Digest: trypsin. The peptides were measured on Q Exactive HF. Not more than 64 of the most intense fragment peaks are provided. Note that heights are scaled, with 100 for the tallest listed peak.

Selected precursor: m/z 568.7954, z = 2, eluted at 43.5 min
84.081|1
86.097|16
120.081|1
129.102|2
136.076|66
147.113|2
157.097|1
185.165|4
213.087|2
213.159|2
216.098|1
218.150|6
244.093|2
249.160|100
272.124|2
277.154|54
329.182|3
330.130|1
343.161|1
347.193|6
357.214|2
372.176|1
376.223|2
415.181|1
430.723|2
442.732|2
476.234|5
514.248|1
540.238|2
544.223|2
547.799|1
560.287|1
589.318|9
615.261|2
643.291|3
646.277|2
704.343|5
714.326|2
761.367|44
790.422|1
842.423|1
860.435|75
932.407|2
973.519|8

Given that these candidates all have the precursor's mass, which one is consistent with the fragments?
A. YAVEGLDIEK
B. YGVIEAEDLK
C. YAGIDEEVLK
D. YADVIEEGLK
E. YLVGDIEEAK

E, sequence YLVGDIEEAK.

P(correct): 99%
Fragment assignments: {"y1+": 147.113, "y2+": 218.150, "y3+": 347.193, "y4+": 476.234, "y5+": 589.318, "y6+": 704.343, "y7+": 761.367, "y8+": 860.435, "y8++": 430.723, "y9+": 973.519, "b2+": 277.154, "b3+": 376.223, "y1-H2O+": 129.102, "y3-H2O+": 329.182, "y8-H2O+": 842.423, "a2+": 249.160, "internal VG": 157.097, "internal LV-CO": 185.165, "internal LV": 213.159, "internal VGD": 272.124, "internal EEA": 330.130, "internal IEE": 372.176, "internal GDIE": 415.181, "imm K-NH3": 84.081, "imm L/I": 86.097, "imm Y": 136.076}